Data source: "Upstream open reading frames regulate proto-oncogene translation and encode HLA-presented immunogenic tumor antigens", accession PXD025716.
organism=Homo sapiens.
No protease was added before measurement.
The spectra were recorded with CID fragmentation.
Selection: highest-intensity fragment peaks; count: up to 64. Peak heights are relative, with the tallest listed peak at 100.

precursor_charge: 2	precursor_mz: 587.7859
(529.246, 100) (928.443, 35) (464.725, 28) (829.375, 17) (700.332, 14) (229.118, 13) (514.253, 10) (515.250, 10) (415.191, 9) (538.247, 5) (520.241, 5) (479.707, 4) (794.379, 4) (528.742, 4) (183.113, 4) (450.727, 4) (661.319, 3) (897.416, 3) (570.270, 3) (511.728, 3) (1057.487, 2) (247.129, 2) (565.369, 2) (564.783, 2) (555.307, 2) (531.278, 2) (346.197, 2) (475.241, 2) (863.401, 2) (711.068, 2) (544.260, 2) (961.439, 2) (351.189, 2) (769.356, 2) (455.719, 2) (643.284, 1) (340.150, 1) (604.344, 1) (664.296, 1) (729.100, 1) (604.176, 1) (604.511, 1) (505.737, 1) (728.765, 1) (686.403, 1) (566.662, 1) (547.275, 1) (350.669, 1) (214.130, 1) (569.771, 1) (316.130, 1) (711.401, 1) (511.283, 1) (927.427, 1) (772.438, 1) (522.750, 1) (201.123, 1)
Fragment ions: 247.129: y2; 346.197: y3; 475.241: y4; 661.319: y5; 961.439: y7; 214.130: b2; 351.189: b3; 514.253: b4; 700.332: b5; 350.669: b5++; 829.375: b6; 415.191: b6++; 928.443: b7; 464.725: b7++; 1057.487: b8; 529.246: b8++; 229.118: y2-H2O; 455.719: b7-H2O++; 520.241: b8-H2O++; 316.130: int WE
Best candidate: GRHYWEVEV [0.99]
Modified residues: none
Calculated monoisotopic mass: 1173.5567 Da
Explained intensity: 75%
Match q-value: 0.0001
Measured neutral mass: 1173.557 Da
Residues the ladder does not order: G1-R2